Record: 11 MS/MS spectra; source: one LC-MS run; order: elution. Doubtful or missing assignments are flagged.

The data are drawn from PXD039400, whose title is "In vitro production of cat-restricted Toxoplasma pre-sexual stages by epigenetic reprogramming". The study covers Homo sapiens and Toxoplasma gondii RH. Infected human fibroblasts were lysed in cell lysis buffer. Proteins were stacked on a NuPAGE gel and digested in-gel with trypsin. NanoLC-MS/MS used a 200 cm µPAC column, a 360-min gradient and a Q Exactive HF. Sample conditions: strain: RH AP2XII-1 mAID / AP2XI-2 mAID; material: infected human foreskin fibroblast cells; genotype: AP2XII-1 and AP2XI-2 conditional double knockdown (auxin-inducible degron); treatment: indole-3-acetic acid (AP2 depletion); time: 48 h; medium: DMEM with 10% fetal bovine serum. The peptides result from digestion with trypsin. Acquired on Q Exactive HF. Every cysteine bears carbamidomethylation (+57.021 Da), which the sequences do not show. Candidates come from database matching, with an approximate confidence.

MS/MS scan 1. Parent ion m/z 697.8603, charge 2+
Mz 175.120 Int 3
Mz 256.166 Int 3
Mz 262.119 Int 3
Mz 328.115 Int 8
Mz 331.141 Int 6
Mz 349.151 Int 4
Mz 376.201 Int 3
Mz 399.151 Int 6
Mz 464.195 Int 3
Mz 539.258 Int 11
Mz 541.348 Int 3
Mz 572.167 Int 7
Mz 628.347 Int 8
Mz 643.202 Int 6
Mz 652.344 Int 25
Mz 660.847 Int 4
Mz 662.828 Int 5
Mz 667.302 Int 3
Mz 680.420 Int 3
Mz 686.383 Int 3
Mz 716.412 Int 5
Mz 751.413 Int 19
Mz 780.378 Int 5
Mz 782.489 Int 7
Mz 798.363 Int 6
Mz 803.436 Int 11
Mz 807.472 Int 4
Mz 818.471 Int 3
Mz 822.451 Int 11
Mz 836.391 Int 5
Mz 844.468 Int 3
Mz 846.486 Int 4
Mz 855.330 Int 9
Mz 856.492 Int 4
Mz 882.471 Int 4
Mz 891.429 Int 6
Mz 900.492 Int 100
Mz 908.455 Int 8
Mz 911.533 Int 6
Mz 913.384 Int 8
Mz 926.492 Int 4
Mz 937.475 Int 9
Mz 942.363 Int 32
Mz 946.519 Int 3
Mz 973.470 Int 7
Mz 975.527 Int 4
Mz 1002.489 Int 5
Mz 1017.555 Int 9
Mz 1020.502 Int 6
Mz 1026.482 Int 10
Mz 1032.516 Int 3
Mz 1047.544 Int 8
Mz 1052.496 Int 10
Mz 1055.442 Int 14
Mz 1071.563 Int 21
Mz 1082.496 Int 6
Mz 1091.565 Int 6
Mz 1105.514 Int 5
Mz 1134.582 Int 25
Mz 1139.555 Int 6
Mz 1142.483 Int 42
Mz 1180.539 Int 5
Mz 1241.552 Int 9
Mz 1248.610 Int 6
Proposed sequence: LAALLDGGEASVEK plus a sodium ion in place of a proton (+21.982 Da), site not determined
Reliability: 35%
Next best: none found
Ion assignments: 256.17 -> b3, 913.38 -> y9, 1002.49 -> b11-18, 1020.50 -> b11, 1026.48 -> y10, 1139.56 -> y11, 1248.61 -> b13

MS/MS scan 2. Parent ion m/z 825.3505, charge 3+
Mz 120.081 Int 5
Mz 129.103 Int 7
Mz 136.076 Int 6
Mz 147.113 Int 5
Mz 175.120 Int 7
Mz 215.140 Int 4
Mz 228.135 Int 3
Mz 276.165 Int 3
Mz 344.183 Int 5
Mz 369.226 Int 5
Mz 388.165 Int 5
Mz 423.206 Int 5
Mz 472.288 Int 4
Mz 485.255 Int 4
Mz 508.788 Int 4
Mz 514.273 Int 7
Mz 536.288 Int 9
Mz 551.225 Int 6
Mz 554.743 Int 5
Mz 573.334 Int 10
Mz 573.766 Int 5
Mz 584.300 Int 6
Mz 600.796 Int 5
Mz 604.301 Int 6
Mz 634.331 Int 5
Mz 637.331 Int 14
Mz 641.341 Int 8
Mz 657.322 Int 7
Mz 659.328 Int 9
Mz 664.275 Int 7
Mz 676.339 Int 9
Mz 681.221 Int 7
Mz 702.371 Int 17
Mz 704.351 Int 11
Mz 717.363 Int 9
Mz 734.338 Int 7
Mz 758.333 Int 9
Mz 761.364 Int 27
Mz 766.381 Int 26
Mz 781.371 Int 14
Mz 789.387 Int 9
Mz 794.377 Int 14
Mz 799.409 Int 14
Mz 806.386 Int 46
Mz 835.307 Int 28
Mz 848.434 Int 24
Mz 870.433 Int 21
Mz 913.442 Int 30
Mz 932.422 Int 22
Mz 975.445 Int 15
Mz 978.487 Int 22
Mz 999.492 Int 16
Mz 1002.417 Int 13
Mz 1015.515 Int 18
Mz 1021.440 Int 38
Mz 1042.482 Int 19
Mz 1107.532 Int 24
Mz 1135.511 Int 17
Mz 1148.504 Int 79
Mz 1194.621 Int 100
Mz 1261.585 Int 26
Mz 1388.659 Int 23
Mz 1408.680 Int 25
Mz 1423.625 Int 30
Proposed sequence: AEEGDGGAQAAESEEEFETLM(ox)TR selected as M+1
Reliability: 90%
Next best: none found
Monoisotopic mass: 2472.0235 Da
Ion assignments: 120.08 -> immonium F, 175.12 -> y1, 276.17 -> y2, 423.21 -> y3, 472.29 -> y4-64, 536.29 -> y4, 573.33 -> y5-64, 637.33 -> y5, 766.38 -> y6, 913.44 -> y7, 978.49 -> y8-64, 1042.48 -> y8, 1107.53 -> y9-64

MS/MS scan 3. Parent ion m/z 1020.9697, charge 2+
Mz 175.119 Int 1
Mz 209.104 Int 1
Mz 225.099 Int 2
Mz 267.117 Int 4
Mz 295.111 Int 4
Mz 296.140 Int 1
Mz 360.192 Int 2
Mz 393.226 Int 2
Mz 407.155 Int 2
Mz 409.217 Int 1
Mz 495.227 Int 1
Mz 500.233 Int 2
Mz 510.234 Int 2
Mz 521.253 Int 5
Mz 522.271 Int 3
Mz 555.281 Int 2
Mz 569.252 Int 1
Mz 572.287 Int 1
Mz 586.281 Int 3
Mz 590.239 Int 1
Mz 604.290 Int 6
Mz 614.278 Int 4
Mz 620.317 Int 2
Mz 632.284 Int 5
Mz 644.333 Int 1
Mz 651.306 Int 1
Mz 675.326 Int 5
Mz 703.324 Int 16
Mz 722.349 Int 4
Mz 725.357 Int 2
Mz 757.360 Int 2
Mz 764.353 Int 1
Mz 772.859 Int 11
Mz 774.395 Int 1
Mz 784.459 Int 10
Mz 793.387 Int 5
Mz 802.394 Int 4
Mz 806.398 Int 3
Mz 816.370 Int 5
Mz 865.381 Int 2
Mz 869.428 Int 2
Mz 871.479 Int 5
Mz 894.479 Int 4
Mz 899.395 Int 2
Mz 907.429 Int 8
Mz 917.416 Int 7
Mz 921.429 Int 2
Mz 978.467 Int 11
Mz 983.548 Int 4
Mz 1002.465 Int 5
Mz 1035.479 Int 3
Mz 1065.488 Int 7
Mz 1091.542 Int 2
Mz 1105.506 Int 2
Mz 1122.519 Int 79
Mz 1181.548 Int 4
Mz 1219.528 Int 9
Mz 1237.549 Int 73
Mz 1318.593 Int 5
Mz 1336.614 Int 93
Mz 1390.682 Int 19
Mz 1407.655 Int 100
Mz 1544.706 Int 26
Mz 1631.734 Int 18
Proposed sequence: MYLSHAVDGSANAAEEAFR selected as M+2
Reliability: 99%
Next best: none found
Monoisotopic mass: 2037.9214 Da; Protein match: TB2/DP1, HVA22 domain-containing protein (BN1205_009445, A0A125YSH9); Residues: 133-151
Ion assignments: 175.12 -> y1, 209.10 -> int. HA, 225.10 -> int. SH, 267.12 -> a2, 295.11 -> b2, 393.23 -> y3, 409.22 -> int. LSHA, 495.23 -> b4, 522.27 -> y4, 604.29 -> a5, 614.28 -> b5-18, 632.28 -> b5, 651.31 -> y5, 675.33 -> a6, 703.32 -> b6, 722.35 -> y6, 764.35 -> y15-17^2, 772.86 -> y15^2, 774.40 -> a7, 793.39 -> y7, 802.39 -> b7, 816.37 -> y16^2, 907.43 -> y8, 917.42 -> b8, 978.47 -> y9, 1065.49 -> y10, 1105.51 -> y11-17, 1122.52 -> y11, 1219.53 -> y12-18, 1237.55 -> y12, 1318.59 -> y13-18, 1336.61 -> y13, 1407.66 -> y14, 1544.71 -> y15, 1631.73 -> y16

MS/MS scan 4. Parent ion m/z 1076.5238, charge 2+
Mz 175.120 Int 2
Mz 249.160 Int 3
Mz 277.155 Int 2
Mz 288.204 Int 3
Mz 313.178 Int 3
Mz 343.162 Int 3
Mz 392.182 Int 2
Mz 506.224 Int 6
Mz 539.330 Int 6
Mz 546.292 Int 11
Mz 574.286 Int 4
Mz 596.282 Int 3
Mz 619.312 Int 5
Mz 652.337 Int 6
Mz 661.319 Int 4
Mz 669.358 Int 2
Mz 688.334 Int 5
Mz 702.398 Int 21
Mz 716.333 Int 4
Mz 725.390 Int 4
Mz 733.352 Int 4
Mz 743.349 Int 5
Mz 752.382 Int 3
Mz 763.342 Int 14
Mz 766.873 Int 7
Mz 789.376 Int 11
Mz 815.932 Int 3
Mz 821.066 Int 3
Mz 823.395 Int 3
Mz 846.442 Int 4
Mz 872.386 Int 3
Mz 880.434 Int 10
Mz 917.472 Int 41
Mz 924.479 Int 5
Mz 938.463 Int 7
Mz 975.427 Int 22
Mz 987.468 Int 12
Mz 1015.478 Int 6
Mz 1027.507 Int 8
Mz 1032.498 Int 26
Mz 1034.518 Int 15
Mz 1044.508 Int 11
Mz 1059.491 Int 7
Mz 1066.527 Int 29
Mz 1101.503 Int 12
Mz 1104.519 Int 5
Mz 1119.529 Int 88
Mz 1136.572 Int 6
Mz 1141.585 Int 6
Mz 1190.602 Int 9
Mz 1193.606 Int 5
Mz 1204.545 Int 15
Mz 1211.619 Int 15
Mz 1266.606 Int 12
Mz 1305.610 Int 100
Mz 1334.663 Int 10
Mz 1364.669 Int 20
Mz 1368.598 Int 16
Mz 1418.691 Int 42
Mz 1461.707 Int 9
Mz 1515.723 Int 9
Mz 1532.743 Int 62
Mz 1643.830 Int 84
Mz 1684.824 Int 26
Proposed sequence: YLDNLNLWSDKQDEELR selected as M+1
Reliability: 99%
Next best: none found
Monoisotopic mass: 2150.0280 Da
Ion assignments: 175.12 -> y1, 249.16 -> a2, 277.16 -> b2, 288.20 -> y2, 343.16 -> int. LDN, 392.18 -> b3, 506.22 -> b4, 546.29 -> y4, 619.31 -> b5, 661.32 -> y5, 716.33 -> b6-17, 733.35 -> b6, 766.87 -> y12^2, 789.38 -> y6, 846.44 -> b7, 880.43 -> y14^2, 917.47 -> y7, 1015.48 -> b8-17, 1101.50 -> y9-18, 1305.61 -> y10, 1418.69 -> y11, 1515.72 -> y12-17, 1532.74 -> y12

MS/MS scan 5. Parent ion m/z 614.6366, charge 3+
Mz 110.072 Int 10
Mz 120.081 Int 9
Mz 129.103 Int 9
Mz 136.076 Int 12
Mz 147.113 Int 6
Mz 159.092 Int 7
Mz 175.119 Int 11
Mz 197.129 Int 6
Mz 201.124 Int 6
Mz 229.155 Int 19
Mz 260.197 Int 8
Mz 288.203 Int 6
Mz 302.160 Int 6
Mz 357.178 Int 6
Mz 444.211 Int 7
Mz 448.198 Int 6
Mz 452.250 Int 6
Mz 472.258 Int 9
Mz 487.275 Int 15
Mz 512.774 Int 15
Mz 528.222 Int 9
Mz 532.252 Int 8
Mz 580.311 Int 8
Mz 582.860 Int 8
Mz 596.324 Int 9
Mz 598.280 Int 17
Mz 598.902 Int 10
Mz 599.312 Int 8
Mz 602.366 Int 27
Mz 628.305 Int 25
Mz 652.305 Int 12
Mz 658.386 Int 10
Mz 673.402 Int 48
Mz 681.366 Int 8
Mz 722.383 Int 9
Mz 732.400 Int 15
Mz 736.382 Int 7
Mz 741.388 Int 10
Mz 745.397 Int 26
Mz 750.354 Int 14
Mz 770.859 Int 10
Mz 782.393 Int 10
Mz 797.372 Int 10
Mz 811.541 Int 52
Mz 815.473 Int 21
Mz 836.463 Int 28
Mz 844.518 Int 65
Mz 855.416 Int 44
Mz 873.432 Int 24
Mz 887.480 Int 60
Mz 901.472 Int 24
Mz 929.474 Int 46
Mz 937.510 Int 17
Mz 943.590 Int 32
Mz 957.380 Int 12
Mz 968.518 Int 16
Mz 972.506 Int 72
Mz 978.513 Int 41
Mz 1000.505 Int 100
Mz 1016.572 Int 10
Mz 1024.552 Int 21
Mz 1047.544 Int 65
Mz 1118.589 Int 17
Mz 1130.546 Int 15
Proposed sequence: EVM(ox)SPSWATYASQVIR selected as M+1
Reliability: 80%
Next best: EVMSPSW(ox)ATYASQVIR selected as M+1 - 5%
Protein match: Serine hydroxymethyltransferase (BN1205_063010, B9Q6U0); Residues: 435-450
Ion assignments (first sequence): 136.08 -> immonium Y, 159.09 -> immonium W, 175.12 -> y1, 201.12 -> a2, 288.20 -> y2, 602.37 -> y5, 673.40 -> y6, 836.46 -> y7, 937.51 -> y8

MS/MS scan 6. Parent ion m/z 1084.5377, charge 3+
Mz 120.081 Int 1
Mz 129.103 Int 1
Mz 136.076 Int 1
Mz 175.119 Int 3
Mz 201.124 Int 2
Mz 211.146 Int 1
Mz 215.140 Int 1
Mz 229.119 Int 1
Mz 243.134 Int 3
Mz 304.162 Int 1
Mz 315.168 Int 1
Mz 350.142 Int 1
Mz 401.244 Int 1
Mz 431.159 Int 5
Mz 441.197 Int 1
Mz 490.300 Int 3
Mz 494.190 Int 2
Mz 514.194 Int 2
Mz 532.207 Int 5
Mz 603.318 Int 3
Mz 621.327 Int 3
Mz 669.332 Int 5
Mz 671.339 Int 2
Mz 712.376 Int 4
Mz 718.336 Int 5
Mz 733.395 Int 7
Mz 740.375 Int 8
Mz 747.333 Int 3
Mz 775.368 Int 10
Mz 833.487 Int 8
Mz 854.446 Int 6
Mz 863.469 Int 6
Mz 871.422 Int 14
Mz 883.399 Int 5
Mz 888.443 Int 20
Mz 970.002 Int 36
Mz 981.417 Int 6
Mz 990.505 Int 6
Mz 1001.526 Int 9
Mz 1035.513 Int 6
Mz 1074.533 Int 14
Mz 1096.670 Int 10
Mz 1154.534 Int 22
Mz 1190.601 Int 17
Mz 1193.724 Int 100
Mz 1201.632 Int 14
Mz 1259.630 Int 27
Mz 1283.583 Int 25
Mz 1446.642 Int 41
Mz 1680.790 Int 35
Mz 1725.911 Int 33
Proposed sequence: VTSLMHAMPIVTNEEEEHSLLLGGEVEER selected as M+2
Reliability: 75%
Next best: VTSLMHAMPIVTN(deam)EEEEHSLLLGGEVEER selected as M+1 - 15%
Ion assignments (first sequence): 175.12 -> y1, 201.12 -> b2, 304.16 -> y2, 401.24 -> b4, 669.33 -> b6, 718.34 -> y6, 740.38 -> b7, 775.37 -> y7, 871.42 -> b8, 883.40 -> b16-17^2, 888.44 -> y8, 1001.53 -> y9, 1201.63 -> y11

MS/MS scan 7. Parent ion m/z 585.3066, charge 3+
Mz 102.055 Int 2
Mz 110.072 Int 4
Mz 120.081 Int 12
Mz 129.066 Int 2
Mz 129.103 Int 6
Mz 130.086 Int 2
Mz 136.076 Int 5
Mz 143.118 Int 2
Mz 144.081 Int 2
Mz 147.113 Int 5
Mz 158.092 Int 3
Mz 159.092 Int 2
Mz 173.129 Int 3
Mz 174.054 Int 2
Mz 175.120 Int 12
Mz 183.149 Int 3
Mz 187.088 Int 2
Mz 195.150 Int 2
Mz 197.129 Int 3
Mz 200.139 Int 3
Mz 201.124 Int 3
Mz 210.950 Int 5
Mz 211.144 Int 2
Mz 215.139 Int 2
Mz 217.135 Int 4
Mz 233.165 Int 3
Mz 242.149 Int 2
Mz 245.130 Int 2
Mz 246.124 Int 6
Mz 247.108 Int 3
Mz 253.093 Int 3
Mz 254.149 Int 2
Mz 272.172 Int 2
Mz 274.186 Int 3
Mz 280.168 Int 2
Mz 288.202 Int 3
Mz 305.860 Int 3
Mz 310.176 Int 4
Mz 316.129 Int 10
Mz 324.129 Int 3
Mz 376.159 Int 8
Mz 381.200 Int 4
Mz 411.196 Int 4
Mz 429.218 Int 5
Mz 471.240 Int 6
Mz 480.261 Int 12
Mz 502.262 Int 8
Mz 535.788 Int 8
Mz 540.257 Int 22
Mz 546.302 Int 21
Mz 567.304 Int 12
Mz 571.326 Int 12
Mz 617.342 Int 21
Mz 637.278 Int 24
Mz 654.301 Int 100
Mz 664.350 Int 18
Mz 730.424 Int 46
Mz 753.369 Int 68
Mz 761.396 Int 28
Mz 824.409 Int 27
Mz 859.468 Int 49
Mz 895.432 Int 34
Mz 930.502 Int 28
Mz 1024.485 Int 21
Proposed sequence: KFVNGALEAAVNFW(diox)R
Reliability: 90%
Next best: none found
Monoisotopic mass: 1752.8948 Da; Protein match: Glucosephosphate-mutase GPM2 (BN1205_009980, B9PVD0); Residues: 7-21
Ion assignments: 102.06 -> immonium E, 120.08 -> immonium F, 129.07 -> int. GA, 158.09 -> y1-17, 159.09 -> immonium W, 175.12 -> y1, 242.15 -> int. GAL, 376.16 -> y2-17, 540.26 -> y3, 546.30 -> b5, 617.34 -> b6, 637.28 -> y4-17, 654.30 -> y4, 730.42 -> b7, 753.37 -> y5, 824.41 -> y6, 859.47 -> b8, 895.43 -> y7, 930.50 -> b9, 1024.49 -> y8

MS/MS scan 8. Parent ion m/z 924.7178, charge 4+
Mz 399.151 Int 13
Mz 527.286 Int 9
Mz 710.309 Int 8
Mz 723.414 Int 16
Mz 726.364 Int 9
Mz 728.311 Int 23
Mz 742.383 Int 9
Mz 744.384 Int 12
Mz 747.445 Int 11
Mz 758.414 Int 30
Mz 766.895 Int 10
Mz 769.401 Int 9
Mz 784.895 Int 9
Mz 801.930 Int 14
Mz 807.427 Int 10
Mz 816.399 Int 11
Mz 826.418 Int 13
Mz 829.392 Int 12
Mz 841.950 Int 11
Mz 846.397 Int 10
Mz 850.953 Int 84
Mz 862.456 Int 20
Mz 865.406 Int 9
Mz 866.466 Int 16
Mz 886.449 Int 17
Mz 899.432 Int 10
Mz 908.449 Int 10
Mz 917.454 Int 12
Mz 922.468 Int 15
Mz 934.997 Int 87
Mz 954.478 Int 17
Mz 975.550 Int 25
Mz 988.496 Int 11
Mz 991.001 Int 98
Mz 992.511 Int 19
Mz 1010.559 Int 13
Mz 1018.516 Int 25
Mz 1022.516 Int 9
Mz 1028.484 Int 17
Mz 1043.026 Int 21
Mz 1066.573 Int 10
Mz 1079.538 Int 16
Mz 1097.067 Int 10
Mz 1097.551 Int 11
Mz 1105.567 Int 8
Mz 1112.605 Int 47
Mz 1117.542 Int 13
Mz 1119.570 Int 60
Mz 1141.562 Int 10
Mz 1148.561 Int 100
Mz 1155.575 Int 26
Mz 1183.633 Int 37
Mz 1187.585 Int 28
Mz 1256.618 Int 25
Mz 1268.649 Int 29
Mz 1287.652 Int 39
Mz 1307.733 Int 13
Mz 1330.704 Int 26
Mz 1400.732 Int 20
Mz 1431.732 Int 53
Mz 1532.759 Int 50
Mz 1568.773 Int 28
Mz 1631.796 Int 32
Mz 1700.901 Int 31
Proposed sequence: AVTVFNEKEPTAIPW(diox)GQAGVHYICESTGIFLTK
Reliability: 40%
Next best: none found
Ion assignments: 784.90 -> y13^2, 991.00 -> y18^2, 1018.52 -> b9, 1097.55 -> b10-18, 1148.56 -> y20^2, 1155.58 -> y10, 1268.65 -> y11, 1287.65 -> b12, 1400.73 -> b13, 1431.73 -> y12, 1532.76 -> y27^2, 1568.77 -> y13

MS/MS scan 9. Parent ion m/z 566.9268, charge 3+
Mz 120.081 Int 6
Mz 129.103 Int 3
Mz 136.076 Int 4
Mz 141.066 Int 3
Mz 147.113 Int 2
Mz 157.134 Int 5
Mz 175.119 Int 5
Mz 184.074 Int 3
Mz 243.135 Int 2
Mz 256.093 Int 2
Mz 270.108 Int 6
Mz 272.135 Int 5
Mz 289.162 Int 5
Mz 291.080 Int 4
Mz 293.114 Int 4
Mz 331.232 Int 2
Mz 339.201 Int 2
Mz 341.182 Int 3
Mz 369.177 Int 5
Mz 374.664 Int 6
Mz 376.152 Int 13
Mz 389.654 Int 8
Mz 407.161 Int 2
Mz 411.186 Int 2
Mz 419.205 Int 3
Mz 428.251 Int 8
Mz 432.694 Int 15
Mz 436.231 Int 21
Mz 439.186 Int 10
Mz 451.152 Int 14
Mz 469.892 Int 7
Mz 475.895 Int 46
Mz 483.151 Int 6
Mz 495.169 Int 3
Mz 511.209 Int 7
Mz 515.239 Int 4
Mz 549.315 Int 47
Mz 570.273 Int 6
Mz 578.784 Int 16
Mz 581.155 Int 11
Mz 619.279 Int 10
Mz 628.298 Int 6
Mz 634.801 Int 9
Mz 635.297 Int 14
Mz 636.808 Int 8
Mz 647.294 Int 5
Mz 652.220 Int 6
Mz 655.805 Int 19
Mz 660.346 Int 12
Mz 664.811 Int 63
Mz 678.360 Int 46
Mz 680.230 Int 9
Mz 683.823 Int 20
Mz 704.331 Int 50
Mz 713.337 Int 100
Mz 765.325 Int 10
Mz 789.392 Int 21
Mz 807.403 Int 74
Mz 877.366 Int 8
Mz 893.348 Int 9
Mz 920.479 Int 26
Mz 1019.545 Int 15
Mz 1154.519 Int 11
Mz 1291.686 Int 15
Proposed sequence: GTDPGDVVIEELFNR with a calcium ion in place of two protons (+37.947 Da); the site is not settled
Reliability: 90%
Next best: none found
Ion assignments: 120.08 -> immonium F, 141.07 -> b2-18, 175.12 -> y1, 243.14 -> int. IE, 256.09 -> b3-18, 270.11 -> int. DPG, 272.14 -> y2-17, 289.16 -> y2, 419.21 -> y3-17, 436.23 -> y3, 475.90 -> y12^3, 549.32 -> y4, 581.16 -> b6, 619.28 -> int. PGD(ca)VVI, 655.81 -> y11-18^2, 660.35 -> y5-18, 664.81 -> y11^2, 678.36 -> y5, 680.23 -> b7, 704.33 -> y12-18^2, 713.34 -> y12^2, 789.39 -> y6-18, 807.40 -> y6, 920.48 -> y7, 1019.55 -> y8

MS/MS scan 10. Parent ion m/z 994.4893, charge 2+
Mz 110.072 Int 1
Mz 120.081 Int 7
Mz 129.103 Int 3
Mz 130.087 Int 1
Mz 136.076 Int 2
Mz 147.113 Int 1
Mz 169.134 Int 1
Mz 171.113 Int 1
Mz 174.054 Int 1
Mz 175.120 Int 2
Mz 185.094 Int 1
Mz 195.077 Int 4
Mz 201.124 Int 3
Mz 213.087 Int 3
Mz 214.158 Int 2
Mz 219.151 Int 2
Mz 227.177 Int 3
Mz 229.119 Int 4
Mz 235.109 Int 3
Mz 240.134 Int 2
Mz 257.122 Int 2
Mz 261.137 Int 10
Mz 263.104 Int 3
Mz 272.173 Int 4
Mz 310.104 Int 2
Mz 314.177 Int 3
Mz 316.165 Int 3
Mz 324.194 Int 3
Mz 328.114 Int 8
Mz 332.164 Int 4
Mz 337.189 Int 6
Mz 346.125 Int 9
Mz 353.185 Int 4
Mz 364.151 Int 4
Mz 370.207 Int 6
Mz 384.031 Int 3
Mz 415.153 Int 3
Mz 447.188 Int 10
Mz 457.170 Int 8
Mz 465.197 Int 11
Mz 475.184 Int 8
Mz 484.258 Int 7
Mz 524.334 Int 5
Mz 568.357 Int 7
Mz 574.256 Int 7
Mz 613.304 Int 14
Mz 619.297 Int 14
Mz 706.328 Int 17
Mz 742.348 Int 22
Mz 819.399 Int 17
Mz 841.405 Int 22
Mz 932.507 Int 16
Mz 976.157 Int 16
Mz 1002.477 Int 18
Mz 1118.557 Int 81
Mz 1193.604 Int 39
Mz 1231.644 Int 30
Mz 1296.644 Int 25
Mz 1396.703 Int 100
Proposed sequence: ETDFVSVQQIVEEFW(kyn)K
Reliability: 90%
Next best: none found
Monoisotopic mass: 1986.9575 Da; Protein match: phosphoglucomutase (alpha-D-glucose-1,6-bisphosphate-dependent) (BN1205_033350, A0A0F7USE7); Residues: 472-487
Ion assignments: 120.08 -> immonium F, 129.10 -> y1-18, 130.09 -> y1-17, 147.11 -> y1, 201.12 -> int. VE-28, 213.09 -> b2-18, 229.12 -> int. VE, 235.11 -> int. DF-28, 263.10 -> int. DF, 328.11 -> b3-18, 337.19 -> y2, 346.13 -> b3, 364.15 -> int. TDF, 370.21 -> int. QQI, 475.18 -> b4-18, 484.26 -> y3, 574.26 -> b5-18, 613.30 -> y4, 742.35 -> y5, 841.41 -> y6, 1193.60 -> y9-17, 1396.70 -> y11

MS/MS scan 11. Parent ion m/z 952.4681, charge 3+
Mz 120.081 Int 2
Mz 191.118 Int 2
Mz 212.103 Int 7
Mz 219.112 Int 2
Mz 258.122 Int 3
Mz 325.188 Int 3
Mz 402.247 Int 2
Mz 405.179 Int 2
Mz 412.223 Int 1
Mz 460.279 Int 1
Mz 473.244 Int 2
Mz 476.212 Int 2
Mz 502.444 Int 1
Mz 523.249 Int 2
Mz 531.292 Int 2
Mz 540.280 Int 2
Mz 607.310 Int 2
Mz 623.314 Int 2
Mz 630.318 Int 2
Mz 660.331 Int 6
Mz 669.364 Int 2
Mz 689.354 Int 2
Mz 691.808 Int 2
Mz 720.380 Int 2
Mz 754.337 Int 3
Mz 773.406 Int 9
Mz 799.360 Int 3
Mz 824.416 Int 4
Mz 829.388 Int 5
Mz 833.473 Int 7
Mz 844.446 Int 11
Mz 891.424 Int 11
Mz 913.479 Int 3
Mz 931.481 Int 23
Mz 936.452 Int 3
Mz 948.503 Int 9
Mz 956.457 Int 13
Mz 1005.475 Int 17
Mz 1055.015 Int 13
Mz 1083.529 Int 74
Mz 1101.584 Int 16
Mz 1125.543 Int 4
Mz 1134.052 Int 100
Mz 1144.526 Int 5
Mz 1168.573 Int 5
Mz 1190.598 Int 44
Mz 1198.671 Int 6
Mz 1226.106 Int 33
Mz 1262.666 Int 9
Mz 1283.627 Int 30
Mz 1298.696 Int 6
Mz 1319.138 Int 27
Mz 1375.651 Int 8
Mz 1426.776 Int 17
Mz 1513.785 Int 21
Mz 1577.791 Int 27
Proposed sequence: AFADALTGVVEALAENCGLSAIEEVQR and a sodium ion in place of a proton (+21.982 Da), position not fixed by the fragments
Reliability: 90%
Next best: none found
Protein match: T-complex protein 1 subunit epsilon (BN1205_047080, B9PUM9); Residues: 446-472
Ion assignments: 120.08 -> immonium F, 191.12 -> a2, 219.11 -> b2, 402.25 -> y3, 405.18 -> b4, 476.21 -> b5, 531.29 -> y4, 660.33 -> y5, 773.41 -> y6, 799.36 -> y14^2, 844.45 -> y7, 891.42 -> y16^2, 913.48 -> y8-18, 931.48 -> y8, 1005.48 -> y18^2, 1055.02 -> y19^2, 1083.53 -> y20^2, 1101.58 -> y10, 1125.54 -> y21-17^2, 1134.05 -> y21^2, 1190.60 -> y22^2, 1226.11 -> y23^2, 1283.63 -> y24^2, 1319.14 -> y25^2, 1375.65 -> y12